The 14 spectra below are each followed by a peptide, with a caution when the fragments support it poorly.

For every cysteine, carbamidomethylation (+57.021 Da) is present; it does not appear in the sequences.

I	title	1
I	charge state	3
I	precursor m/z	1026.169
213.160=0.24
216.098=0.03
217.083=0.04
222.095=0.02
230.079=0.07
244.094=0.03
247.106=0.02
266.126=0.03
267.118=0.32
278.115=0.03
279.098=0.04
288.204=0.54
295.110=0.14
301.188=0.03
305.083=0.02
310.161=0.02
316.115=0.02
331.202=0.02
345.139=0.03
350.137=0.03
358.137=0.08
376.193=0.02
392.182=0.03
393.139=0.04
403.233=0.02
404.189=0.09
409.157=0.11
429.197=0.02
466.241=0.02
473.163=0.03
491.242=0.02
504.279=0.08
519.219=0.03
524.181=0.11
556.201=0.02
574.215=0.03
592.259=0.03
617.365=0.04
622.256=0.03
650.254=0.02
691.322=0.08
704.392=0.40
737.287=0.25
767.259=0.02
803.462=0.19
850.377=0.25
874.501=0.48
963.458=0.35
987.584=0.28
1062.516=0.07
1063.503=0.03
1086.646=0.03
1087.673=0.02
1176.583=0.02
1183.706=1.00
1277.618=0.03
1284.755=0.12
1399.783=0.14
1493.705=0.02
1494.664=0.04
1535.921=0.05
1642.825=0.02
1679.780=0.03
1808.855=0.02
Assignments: [(404.189, "y3 +NS[+27.9949]R"), (519.219, "y4 +D"), (650.254, "y5 +M"), (737.287, "y6 +S"), (850.377, "y7 +L"), (963.458, "y8 +I"), (1062.516, "y9 +V"), (1176.583, "y10 +N"), (1277.618, "y11 +T"), (1493.705, "y13 +TD"), (1679.780, "y15 +SV"), (213.160, "b2 +VL"), (491.242, "b4 +YD"), (691.322, "b6 +AE"), (316.115, "internal-DAE"), (350.137, "internal-YDA"), (392.182, "internal-LYD"), (429.197, "internal-DAEI"), (466.241, "internal-SQIH")]
Putative IDs:
1. VLYDAEISQIHQSVTDTNVILSMDNS[+27.9949]R - 85%

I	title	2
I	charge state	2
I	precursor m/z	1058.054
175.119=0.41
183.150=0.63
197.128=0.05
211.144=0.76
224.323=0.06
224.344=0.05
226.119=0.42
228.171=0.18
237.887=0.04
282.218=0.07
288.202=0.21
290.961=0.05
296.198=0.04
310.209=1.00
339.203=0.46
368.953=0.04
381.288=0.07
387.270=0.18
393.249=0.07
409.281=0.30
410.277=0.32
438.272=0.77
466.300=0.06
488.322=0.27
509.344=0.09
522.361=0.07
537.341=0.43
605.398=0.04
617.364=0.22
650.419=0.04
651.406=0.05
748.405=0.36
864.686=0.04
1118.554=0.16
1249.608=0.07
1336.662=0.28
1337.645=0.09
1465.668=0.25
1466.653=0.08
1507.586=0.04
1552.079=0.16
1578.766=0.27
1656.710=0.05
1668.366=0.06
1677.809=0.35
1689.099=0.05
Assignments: [(175.119, "y1 +R"), (288.202, "y2 +I"), (387.270, "y3 +V"), (488.322, "y4 +T"), (617.364, "y5 +E"), (748.405, "y6 +M"), (1249.608, "y8 +M[+15.9949]K[+226.0776]"), (1336.662, "y9 +S"), (1465.668, "y10 +E"), (1578.766, "y11 +I"), (1677.809, "y12 +V"), (226.119, "b3 +GAP"), (339.203, "b4 +L"), (438.272, "b5 +V"), (537.341, "b6 +V"), (650.419, "b7 +I"), (410.277, "a5"), (509.344, "a6"), (183.150, "internal-PL-CO"), (211.144, "internal-PL"), (409.281, "internal-PLVV"), (522.361, "internal-PLVVI"), (651.406, "internal-PLVVIE")]
Putative IDs:
1. GAPLVVIESM[+15.9949]K[+226.0776]METVIR - 80%
2. GAPLVVIESMK[+226.0776]M[+15.9949]ETVIR - 10%

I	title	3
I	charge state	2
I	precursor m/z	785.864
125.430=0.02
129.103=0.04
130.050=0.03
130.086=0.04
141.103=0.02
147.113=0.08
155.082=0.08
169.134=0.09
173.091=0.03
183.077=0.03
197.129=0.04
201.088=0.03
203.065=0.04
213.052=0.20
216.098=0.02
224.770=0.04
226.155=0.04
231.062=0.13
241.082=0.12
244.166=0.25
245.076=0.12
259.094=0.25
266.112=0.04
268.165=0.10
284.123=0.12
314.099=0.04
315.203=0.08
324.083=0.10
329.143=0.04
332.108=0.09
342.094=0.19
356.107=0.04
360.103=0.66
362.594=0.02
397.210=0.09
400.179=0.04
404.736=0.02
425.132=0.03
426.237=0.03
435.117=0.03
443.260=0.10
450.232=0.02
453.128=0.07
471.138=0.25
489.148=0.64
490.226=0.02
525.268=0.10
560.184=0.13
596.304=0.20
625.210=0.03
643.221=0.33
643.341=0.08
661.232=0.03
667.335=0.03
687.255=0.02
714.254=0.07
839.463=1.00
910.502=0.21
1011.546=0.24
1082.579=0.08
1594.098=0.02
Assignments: [(147.113, "y1 +K"), (244.166, "y2 +P"), (315.203, "y3 +A"), (443.260, "y4 +Q"), (643.341, "y6 +AE"), (839.463, "y8 +PV"), (910.502, "y9 +A"), (1011.546, "y10 +T"), (1082.579, "y11 +A"), (231.062, "b2 +[+27.9949]-SD"), (360.103, "b3 +E"), (489.148, "b4 +E"), (560.184, "b5 +A"), (661.232, "b6 +T"), (129.103, "y1-H2O"), (130.086, "y1-NH3"), (226.155, "y2-H2O"), (426.237, "y4-NH3"), (213.052, "b2-H2O"), (342.094, "b3-H2O"), (471.138, "b4-H2O"), (643.221, "b6-H2O"), (714.254, "b7-H2O"), (203.065, "a2"), (332.108, "a3"), (155.082, "internal-AT-H2O"), (169.134, "internal-PV-CO"), (173.091, "internal-AT"), (183.077, "internal-EA-H2O"), (197.129, "internal-PV"), (201.088, "internal-EA"), (241.082, "internal-EE-H2O"), (245.076, "internal-DE"), (259.094, "internal-EE"), (268.165, "internal-APV"), (329.143, "internal-AEQ"), (397.210, "internal-PVAE"), (525.268, "internal-PVAEQ"), (596.304, "internal-PVAEQA")]
Putative IDs:
1. [+27.9949]-SDEEATAPVAEQAPK - 85%

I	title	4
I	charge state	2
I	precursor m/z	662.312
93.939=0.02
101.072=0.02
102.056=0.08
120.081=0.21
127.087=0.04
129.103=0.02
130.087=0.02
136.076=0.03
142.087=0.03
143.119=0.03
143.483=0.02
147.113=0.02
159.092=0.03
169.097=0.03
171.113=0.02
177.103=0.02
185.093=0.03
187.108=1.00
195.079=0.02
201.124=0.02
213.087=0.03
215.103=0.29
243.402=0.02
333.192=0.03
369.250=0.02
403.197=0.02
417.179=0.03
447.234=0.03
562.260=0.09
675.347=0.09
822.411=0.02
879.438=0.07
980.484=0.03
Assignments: [(147.113, "y1 +K"), (333.192, "y2 +W"), (447.234, "y3 +N"), (562.260, "y4 +D"), (675.347, "y5 +I"), (822.411, "y6 +F"), (879.438, "y7 +G"), (980.484, "y8 +T"), (215.103, "b2 +DV"), (129.103, "y1-H2O"), (130.087, "y1-NH3"), (403.197, "y6-NH3(2+)"), (187.108, "a2"), (102.056, "immonium E"), (120.081, "immonium F"), (159.092, "immonium W")]
Putative IDs:
1. DVETGFIDNWK - 99%

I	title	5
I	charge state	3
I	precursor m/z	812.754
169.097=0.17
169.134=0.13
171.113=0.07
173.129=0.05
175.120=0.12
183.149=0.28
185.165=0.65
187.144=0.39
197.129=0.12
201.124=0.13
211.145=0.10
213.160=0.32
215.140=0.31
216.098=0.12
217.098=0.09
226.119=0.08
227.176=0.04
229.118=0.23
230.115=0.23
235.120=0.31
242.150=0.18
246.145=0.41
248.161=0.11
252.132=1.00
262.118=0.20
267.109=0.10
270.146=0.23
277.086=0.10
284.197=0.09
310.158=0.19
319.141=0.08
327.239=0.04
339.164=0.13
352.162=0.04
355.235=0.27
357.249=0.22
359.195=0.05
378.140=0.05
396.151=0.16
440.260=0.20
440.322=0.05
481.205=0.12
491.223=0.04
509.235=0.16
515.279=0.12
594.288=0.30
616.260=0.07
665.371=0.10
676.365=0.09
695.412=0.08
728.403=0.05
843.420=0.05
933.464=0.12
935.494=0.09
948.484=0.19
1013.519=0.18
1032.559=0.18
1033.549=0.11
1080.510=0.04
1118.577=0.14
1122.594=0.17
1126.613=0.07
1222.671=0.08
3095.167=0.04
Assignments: [(357.249, "y3 +PIK"), (728.403, "y7"), (843.420, "y8 +D"), (1013.519, "y10 +GL"), (1126.613, "y11 +L"), (352.162, "b3 +DHV"), (481.205, "b4 +E"), (594.288, "b5 +I"), (933.464, "b8 +PEL"), (1080.510, "b9 +M[+15.9949]")]
Putative IDs:
1. DHVEIPELM[+15.9949]EVLGLDGQGEPIK picked at isotope +2 - 90%

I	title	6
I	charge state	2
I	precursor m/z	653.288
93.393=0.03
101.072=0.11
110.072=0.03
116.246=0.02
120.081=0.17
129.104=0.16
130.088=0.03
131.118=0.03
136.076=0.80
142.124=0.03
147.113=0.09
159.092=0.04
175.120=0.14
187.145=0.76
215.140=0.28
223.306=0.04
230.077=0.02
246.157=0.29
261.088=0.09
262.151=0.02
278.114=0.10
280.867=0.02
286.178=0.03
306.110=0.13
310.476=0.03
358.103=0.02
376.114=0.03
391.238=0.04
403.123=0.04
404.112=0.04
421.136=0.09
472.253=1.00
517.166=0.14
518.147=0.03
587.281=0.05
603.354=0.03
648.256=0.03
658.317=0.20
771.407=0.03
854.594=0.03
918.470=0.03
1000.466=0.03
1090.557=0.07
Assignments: [(175.120, "y1 +R"), (246.157, "y2 +A"), (472.253, "y4 +PE"), (587.281, "y5 +D"), (658.317, "y6 +A"), (771.407, "y7 +L"), (1000.466, "y9 +DN"), (306.110, "b2 +[+27.9949]-NY"), (421.136, "b3 +D"), (648.256, "b5 +NL"), (403.123, "b3-H2O"), (404.112, "b3-NH3"), (517.166, "b4-H2O"), (518.147, "b4-NH3"), (278.114, "a2"), (230.077, "internal-DN"), (136.076, "immonium Y")]
Putative IDs:
1. [+27.9949]-NYDNLADPEAR - 80%

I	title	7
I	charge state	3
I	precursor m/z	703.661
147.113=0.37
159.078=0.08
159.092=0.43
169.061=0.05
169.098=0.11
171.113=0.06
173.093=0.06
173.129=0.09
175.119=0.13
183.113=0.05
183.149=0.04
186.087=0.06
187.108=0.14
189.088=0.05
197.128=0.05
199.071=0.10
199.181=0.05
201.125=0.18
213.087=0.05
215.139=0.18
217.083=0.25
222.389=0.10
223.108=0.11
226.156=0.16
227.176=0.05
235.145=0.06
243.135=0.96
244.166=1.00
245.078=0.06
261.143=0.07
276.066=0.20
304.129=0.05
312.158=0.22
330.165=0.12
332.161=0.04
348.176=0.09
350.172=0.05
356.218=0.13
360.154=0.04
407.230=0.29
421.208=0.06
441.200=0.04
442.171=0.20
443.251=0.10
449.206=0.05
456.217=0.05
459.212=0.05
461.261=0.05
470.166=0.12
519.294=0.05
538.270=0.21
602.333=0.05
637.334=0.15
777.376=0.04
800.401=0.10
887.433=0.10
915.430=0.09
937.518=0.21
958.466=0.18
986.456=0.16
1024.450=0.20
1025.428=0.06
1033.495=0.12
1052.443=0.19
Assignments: [(147.113, "y1 +K"), (244.166, "y2 +P"), (407.230, "y3 +Y"), (538.270, "y4 +M"), (637.334, "y5 +V"), (800.401, "y6 +Y"), (887.433, "y7 +S"), (958.466, "y8 +A"), (519.294, "b5"), (777.376, "b7 +T[+27.9949]E"), (1052.443, "b9 +CD"), (226.156, "y2-H2O"), (332.161, "internal-SYV-H2O"), (350.172, "internal-SYV"), (421.208, "internal-VASY")]
Putative IDs:
1. KFGSVT[+27.9949]ECDVASYVMYPK - 35%
2. [+27.9949]-KFGSVTECDVASYVMYPK - 35%
3. KFGSVTECDVAS[+27.9949]YVMYPK - 10%
4. KFGS[+27.9949]VTECDVASYVMYPK - 5%

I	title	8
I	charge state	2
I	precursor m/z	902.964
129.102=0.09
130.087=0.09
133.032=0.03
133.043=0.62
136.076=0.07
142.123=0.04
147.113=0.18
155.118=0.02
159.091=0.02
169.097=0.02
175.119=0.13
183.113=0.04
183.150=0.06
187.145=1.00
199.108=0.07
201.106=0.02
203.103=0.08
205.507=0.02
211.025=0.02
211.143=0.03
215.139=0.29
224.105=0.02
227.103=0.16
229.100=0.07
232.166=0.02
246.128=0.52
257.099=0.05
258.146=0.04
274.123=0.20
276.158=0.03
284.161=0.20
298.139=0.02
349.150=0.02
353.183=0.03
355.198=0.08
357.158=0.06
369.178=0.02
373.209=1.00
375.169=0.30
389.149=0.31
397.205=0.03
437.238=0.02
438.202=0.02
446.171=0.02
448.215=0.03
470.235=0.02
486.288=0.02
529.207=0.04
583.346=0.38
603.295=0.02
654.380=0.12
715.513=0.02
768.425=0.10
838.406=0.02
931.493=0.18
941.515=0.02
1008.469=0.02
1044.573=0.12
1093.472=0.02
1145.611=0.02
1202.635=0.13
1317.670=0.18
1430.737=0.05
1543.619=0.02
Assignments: [(147.113, "y1 +K"), (276.158, "y2 +E"), (373.209, "y3 +P"), (486.288, "y4 +L"), (583.346, "y5 +P"), (654.380, "y6 +A"), (768.425, "y7 +N"), (931.493, "y8 +Y"), (1044.573, "y9 +L"), (1145.611, "y10 +T"), (1202.635, "y11 +G"), (1317.670, "y12 +D"), (1430.737, "y13 +L"), (215.139, "b2 +TI"), (375.169, "b3 +C"), (129.102, "y1-H2O"), (130.087, "y1-NH3"), (258.146, "y2-H2O"), (355.198, "y3-H2O"), (357.158, "b3-H2O"), (470.235, "b4-H2O"), (187.145, "a2"), (169.097, "internal-AP"), (183.150, "internal-PL-CO"), (199.108, "internal-PE-CO"), (211.143, "internal-PL"), (227.103, "internal-PE"), (246.128, "internal-IC-CO"), (274.123, "internal-IC"), (349.150, "internal-YNA"), (389.149, "internal-CLD"), (437.238, "internal-PLPE"), (446.171, "internal-CLDG"), (133.043, "immonium C(cam)"), (136.076, "immonium Y")]
Putative IDs:
1. TICLDGTLYNAPLPEK - 99%

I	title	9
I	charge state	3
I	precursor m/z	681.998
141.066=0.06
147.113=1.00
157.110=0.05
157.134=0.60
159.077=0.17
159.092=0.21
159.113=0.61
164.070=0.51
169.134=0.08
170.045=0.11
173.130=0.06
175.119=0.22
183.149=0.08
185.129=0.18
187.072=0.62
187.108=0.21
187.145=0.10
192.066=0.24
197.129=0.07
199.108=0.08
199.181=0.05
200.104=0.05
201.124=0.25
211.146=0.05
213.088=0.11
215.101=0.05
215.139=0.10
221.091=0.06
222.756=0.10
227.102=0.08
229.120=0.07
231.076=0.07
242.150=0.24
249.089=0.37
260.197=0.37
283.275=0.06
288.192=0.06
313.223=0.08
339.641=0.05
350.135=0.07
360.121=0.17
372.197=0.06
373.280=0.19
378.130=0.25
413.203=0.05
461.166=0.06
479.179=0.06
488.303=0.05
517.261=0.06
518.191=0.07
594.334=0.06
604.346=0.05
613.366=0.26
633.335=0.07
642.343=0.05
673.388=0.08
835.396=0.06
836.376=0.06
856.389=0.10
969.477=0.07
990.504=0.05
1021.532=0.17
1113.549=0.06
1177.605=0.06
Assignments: [(147.113, "y1 +K"), (260.197, "y2 +I"), (373.280, "y3 +I"), (187.145, "y3(2+)"), (488.303, "y4 +D"), (604.346, "y10(2+)"), (192.066, "b1 +[+27.9949]-Y"), (249.089, "b2 +G"), (378.130, "b3 +E"), (479.179, "b4 +T"), (231.076, "b2-H2O"), (360.121, "b3-H2O"), (461.166, "b4-H2O"), (518.191, "b5-H2O"), (164.070, "a1"), (221.091, "a2"), (350.135, "a3"), (413.203, "internal-PSLD"), (159.092, "immonium W")]
Putative IDs:
1. [+27.9949]-YGETGWDHREPSLDIIK - 85%

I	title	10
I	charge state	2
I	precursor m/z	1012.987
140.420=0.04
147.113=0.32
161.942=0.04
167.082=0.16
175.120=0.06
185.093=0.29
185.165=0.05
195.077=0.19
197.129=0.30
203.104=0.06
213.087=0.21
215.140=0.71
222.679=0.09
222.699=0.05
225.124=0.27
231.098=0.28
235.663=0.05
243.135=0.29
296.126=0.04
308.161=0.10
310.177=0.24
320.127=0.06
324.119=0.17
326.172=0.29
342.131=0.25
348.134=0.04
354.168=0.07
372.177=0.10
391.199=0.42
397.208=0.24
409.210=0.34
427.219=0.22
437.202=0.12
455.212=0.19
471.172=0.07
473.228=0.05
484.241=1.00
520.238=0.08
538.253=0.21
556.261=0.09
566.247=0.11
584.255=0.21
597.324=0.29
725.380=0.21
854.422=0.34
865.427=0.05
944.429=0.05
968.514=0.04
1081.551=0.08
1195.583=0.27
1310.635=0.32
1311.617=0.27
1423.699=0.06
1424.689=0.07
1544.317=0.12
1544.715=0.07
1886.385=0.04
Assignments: [(147.113, "y1 +K"), (310.177, "y2 +Y"), (397.208, "y3 +S"), (484.241, "y4 +S"), (597.324, "y5 +I"), (725.380, "y6 +Q"), (854.422, "y7 +E"), (1081.551, "y9 +NI"), (1195.583, "y10 +N"), (1310.635, "y11 +D"), (1423.699, "y12 +I"), (243.135, "b2 +EL"), (372.177, "b3 +T[+27.9949]"), (473.228, "b4 +T"), (944.429, "b8"), (225.124, "b2-H2O"), (354.168, "b3-H2O"), (455.212, "b4-H2O"), (584.255, "b5-H2O"), (215.140, "a2"), (203.104, "internal-T[+27.9949]T-CO"), (213.087, "internal-T[+27.9949]T-H2O"), (231.098, "internal-T[+27.9949]T")]
Putative IDs:
1. ELT[+27.9949]TEIDNNIEQISSYK - 80%
2. [+27.9949]-ELTTEIDNNIEQISSYK - 5%

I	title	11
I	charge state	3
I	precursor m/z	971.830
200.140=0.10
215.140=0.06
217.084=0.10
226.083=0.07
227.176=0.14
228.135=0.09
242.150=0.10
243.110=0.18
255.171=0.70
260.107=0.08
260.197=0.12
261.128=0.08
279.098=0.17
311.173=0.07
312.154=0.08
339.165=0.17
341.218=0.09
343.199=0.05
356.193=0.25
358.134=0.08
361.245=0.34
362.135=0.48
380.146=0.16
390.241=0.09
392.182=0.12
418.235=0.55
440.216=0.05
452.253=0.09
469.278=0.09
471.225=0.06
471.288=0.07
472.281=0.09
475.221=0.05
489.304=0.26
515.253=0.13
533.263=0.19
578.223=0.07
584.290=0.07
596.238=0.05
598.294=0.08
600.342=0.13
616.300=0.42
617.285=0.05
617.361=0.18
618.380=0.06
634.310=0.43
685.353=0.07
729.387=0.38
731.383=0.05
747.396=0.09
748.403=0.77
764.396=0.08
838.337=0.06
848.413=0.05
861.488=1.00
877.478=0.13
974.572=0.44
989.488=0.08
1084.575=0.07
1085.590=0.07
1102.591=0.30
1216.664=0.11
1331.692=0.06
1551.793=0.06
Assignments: [(260.197, "y2 +LK"), (361.245, "y3 +T"), (489.304, "y4 +Q"), (617.361, "y5 +Q"), (748.403, "y6 +M"), (861.488, "y7 +I"), (974.572, "y8 +I"), (1216.664, "y10 +NQ"), (1331.692, "y11 +D"), (1551.793, "y13 +GY"), (255.171, "b2 +[+27.9949]-LL"), (418.235, "b3 +Y"), (533.263, "b4 +D"), (634.310, "b5 +T"), (747.396, "b6 +L"), (989.488, "b8 +QN"), (471.288, "y4-H2O"), (472.281, "y4-NH3"), (600.342, "y5-NH3"), (731.383, "y6-NH3"), (515.253, "b4-H2O"), (616.300, "b5-H2O"), (729.387, "b6-H2O"), (1084.575, "b9-H2O"), (227.176, "a2"), (390.241, "a3"), (200.140, "internal-NI-CO"), (215.140, "internal-TL"), (217.084, "internal-DT"), (228.135, "internal-NI"), (242.150, "internal-LQ"), (243.110, "internal-QN"), (260.107, "internal-MQ"), (261.128, "internal-LM[+15.9949]"), (279.098, "internal-YD"), (341.218, "internal-NIL"), (343.199, "internal-TLQ"), (356.193, "internal-LQN"), (358.134, "internal-DNQ"), (362.135, "internal-YDT-H2O"), (380.146, "internal-YDT"), (392.182, "internal-LYD"), (469.278, "internal-LQNI")]
Putative IDs:
1. [+27.9949]-LLYDTLQNILM[+15.9949]GYDNQIIMQQTLK - 90%

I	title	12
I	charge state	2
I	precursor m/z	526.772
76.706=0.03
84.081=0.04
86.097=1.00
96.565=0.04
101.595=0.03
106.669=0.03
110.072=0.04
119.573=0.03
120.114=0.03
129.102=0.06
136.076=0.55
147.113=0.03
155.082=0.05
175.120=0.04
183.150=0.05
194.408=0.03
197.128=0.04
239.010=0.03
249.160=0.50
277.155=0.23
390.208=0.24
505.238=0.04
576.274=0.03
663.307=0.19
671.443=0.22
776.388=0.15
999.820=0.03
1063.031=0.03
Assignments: [(175.120, "y1 +R"), (390.208, "y4 +SGA"), (505.238, "y5 +N[+0.9840]"), (576.274, "y6 +A"), (663.307, "y7 +S"), (776.388, "y8 +L"), (277.155, "b2 +IY"), (249.160, "a2"), (86.097, "immonium L/I"), (136.076, "immonium Y")]
Putative IDs:
1. IYLSAN[+0.9840]SGAR - 99%

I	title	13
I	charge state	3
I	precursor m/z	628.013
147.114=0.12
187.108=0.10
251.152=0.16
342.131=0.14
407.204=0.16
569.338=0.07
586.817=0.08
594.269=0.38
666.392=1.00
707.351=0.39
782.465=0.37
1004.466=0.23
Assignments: [(147.114, "y1 +K"), (569.338, "y5"), (666.392, "y6 +P"), (594.269, "b4"), (707.351, "b5 +L"), (1004.466, "b8 +PAE"), (251.152, "internal-LH"), (407.204, "internal-PATH")]
Putative IDs:
1. [+27.9949]-EWLHLPAEIVPATHIK - 40%

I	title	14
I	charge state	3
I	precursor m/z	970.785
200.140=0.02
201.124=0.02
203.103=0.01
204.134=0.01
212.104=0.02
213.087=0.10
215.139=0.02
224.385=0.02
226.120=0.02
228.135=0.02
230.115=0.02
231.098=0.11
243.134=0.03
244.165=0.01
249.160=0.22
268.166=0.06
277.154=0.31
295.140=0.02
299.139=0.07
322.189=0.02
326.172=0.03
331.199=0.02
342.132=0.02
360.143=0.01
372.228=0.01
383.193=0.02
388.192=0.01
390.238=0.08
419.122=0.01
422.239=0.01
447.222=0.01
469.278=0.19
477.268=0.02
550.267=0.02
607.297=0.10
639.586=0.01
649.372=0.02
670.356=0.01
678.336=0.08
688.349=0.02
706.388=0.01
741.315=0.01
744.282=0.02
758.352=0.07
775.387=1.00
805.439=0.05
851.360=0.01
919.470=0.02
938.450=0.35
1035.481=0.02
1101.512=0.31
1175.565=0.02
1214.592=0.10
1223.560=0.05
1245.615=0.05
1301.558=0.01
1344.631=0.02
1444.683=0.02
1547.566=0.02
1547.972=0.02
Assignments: [(322.189, "y2 +FR"), (550.267, "y4 +NN"), (607.297, "y5 +G"), (678.336, "y6 +A"), (775.387, "y7 +P"), (388.192, "y7(2+)"), (938.450, "y8 +Y"), (1101.512, "y9 +Y"), (1214.592, "y10 +I"), (1444.683, "y12 +TE"), (277.154, "b2 +IY"), (390.238, "b3 +L"), (477.268, "b4 +S"), (706.388, "b6 +TQ"), (805.439, "b7 +V"), (1035.481, "b9 +DD"), (1223.560, "b11 +MG"), (758.352, "y7-NH3"), (372.228, "b3-H2O"), (249.160, "a2"), (200.140, "internal-QV-CO"), (201.124, "internal-LS"), (203.103, "internal-ET-CO"), (212.104, "internal-TQ-H2O"), (213.087, "internal-ET-H2O"), (215.139, "internal-LE-CO"), (226.120, "internal-PAG"), (228.135, "internal-QV"), (230.115, "internal-TQ"), (231.098, "internal-ET"), (243.134, "internal-LE"), (419.122, "internal-DDMG")]
Putative IDs:
1. IYLSTQVDDMGLETEIYYPAGNNFR picked at isotope +1 - 90%

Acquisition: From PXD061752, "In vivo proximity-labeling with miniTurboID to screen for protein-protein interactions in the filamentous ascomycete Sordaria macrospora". Species: Sordaria macrospora. Protein digestion was performed with trypsin. The mass spectrometer was Q Exactive HF. Note that fragments of known charge are reported as if singly charged.